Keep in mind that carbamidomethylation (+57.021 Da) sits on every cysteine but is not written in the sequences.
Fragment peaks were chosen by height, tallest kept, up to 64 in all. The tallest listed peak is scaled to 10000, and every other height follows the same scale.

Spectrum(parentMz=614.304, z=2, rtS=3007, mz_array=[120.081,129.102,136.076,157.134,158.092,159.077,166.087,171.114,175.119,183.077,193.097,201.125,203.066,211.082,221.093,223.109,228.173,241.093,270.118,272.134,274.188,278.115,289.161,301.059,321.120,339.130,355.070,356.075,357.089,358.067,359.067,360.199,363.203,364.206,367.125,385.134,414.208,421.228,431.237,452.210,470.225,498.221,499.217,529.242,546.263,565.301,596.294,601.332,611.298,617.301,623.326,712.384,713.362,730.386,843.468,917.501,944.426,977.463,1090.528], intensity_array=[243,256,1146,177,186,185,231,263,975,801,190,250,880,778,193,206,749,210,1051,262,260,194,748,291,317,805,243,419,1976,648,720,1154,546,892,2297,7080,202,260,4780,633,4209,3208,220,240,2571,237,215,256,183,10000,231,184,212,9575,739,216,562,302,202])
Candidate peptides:
1) [Gln->pyro-Glu]-QASDIIADAANR 99%
Modifications: cyclisation to pyroglutamate on the N-terminus
Bond coverage: 9 of 11
Protein match: Small ribosomal subunit protein uS2 (rpsB, Q57CX7)
Position in protein: 77-88
Observed mass: 1226.593 Da
Peak labels: 158.092 is y1-NH3; 159.077 is int AS; 175.119 is y1; 183.077 is b2; 203.066 is int SD; 272.134 is y2-NH3; 289.161 is y2; 360.199 is y3; 367.125 is b4-H2O; 385.134 is b4; 414.208 is y4-NH3; 431.237 is y4; 470.225 is a5; 498.221 is b5; 529.242 is y5-NH3; 546.263 is y5; 611.298 is b6; 617.301 is y6; 713.362 is y7-NH3; 730.386 is y7; 843.468 is y8

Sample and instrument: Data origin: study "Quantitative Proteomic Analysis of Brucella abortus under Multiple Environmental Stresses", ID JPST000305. Organism(s): Brucella abortus. Sample details: strain: 104-M; material: cells. Proteins were proteolysed with trypsin. Measured on Q Exactive.